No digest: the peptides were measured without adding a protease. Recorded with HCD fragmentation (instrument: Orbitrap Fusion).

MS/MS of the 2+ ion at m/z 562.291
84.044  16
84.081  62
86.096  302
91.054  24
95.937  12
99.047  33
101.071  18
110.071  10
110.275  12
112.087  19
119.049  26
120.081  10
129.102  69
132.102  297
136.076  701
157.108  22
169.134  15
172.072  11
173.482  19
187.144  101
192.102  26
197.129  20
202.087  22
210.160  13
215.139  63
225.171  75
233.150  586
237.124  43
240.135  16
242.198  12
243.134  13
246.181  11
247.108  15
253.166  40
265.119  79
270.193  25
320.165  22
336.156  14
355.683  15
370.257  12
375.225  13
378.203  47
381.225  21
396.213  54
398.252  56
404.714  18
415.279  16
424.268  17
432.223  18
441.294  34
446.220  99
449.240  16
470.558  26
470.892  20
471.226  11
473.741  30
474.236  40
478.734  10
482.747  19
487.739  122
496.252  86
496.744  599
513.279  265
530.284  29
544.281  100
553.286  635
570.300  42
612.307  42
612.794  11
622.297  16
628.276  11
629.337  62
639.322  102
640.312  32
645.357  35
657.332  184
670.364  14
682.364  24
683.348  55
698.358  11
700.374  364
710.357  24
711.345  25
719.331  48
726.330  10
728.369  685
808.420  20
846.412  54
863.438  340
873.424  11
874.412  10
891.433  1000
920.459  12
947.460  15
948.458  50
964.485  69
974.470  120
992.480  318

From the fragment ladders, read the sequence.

The neutral mass is 1122.567 Da for the 2+ precursor at m/z 562.291.

y series, read from the C-terminus, starting from water plus a proton (19.018):
y1 132.102: +113.084 = L/I
y2 233.150: +101.048 = T
y3 396.213: +163.063 = Y
y? 726.330: +330.117 = a gap, not read here
Delta (MH+ - last y): 397.24 = a gap, not read here

Reading the b ions from the N-terminus, with a proton (1.007) as the start:
b2 270.193: +269.186 = a gap, perhaps L/I + R
b3 398.252: +128.059 = Q
b4 513.279: +115.027 = D
b5 570.300: +57.021 = G
b6 657.332: +87.032 = S
b7 728.369: +71.037 = A
b8 891.433: +163.064 = Y
b9 992.480: +101.047 = T
From the last b ion to the whole peptide (MH+, less water): 113.08 = L/I

These singly charged ions give only part of the sequence: <269.186>QDGSAYTL. I and L are not distinguished.

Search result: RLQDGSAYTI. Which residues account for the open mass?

RL weighs 269.185, for the gap of 269.186.
Whole peptide: calculated 1122.567 Da, measured 1122.567.

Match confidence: 99%
Peak identities: Q-17 immonium = 84.04; L/I immonium = 86.10; Q immonium = 101.07; R-17 immonium = 112.09; y1 = 132.10; Y immonium = 136.08; y2-18 = 215.14; y2 = 233.15; int. YT-28 = 237.12; a2 = 242.20; int. YT-18 = 247.11; b2-17 = 253.17; int. YT = 265.12; b2 = 270.19; b6-18(2+) = 320.17; int. AYT = 336.16; b7-18(2+) = 355.68; a3 = 370.26; y3-18 = 378.20; b3-17 = 381.23; y3 = 396.21; b3 = 398.25; b8(2+) = 446.22; y4-18 = 449.24; b9-18(2+) = 487.74; b4-17 = 496.25; b9(2+) = 496.74; b4 = 513.28; p-18(2+) = 553.29; b5 = 570.30; a6 = 629.34; b6-18 = 639.32; b6-17 = 640.31; b6 = 657.33; a7 = 700.37; b7-18 = 710.36; b7-17 = 711.35; y7 = 726.33; b7 = 728.37; a8 = 863.44; b8-18 = 873.42; b8-17 = 874.41; b8 = 891.43; a9 = 964.49; b9-18 = 974.47; b9 = 992.48